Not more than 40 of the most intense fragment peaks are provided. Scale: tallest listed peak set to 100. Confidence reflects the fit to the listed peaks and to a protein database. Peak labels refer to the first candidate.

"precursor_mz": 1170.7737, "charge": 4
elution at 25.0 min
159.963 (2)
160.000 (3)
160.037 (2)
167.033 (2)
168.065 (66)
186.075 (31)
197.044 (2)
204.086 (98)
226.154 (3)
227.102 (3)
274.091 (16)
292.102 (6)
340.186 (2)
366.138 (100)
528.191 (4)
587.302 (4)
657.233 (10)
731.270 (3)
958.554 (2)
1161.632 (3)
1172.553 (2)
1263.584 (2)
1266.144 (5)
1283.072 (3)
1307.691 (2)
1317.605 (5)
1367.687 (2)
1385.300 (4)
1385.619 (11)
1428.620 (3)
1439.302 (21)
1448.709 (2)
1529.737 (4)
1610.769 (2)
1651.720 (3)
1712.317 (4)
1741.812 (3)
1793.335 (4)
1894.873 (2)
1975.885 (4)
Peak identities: -
Rank 1: none found
Neutral mass: 4679.066 Da

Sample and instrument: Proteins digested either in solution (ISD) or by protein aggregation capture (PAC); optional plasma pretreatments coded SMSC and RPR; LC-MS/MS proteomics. Digestion of the proteins employed trypsin. Fragmentation by HCD.